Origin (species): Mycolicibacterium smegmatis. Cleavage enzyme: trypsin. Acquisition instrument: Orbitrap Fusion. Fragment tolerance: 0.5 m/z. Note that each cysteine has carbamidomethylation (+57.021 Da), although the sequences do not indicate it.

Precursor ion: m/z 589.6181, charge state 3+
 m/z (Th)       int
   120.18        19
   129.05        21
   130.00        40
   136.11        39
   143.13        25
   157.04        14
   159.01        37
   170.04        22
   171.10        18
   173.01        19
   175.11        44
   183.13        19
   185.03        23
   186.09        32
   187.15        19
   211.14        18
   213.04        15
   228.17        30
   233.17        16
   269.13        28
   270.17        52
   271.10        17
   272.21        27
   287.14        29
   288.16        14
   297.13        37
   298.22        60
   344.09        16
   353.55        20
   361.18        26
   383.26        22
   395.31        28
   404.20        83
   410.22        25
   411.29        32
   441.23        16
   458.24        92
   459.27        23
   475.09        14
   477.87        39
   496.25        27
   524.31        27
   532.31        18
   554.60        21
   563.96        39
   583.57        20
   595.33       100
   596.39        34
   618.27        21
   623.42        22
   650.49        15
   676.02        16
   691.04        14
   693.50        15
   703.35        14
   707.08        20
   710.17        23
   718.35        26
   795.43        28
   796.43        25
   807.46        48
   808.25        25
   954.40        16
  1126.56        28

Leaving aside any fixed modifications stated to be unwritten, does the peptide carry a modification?
No reportable modification.

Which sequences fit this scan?
QWINVGDFPDHPWR, probability 99%

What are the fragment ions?
- y4, 595.33
- y3, 458.24
- y6(2+), 404.20
- y4(2+) or b2-NH3, 298.22
- y6, 807.46
- y1, 175.11
- y7(2+), 477.87
- y9(2+), 563.96
- b2-H2O, 297.13
- W immonium, 159.01
- y4 13C, 596.39
- a2, 287.14
- b7-H2O, 795.43
- y9, 1126.56
- b4-H2O, 524.31
- y2, 361.18
- b3-H2O, 410.22
- y3 13C, 459.27
- b5-H2O, 623.42
- F immonium, 120.18
- y3-NH3, 441.23
- y7, 954.40

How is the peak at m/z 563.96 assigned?
The identity of the m/z 563.96 peak is y9(2+): the last 9 residues (GDFPDHPWR), charge 2+.

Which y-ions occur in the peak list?
y1, y2, y3, y4, y6, y7 and y9.

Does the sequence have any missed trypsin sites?
No, none.